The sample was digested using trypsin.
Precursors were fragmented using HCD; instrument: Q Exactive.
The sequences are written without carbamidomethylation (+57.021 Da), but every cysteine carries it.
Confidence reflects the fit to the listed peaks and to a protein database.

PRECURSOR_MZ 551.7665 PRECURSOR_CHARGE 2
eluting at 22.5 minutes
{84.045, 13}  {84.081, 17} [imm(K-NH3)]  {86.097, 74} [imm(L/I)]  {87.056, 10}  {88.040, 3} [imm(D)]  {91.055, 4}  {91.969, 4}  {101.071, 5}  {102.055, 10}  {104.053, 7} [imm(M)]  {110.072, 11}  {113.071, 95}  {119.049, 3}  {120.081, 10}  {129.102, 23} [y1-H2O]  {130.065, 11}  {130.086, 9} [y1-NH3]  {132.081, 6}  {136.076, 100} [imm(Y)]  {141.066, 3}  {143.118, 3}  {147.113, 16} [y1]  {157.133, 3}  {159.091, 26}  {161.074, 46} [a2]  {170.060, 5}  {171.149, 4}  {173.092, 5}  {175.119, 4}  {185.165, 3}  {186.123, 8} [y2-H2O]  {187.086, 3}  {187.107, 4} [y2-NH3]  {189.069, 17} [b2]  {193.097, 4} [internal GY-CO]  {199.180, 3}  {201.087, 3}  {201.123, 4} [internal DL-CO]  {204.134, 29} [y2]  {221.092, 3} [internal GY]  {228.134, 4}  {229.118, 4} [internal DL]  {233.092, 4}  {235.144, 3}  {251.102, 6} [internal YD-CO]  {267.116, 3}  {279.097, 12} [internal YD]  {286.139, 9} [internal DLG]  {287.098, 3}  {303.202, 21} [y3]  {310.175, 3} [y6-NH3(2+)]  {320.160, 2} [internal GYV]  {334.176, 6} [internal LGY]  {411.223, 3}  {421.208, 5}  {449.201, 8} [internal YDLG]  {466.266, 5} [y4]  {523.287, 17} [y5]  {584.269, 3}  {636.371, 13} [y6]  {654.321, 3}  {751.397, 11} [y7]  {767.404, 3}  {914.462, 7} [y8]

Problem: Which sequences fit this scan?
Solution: GMYDLGYVGK
Match confidence: 99%
Alternatives: none in contention

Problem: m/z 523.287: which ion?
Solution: At m/z 523.287 the ion is y5, which denotes the last 5 residues (GYVGK), charge 1+.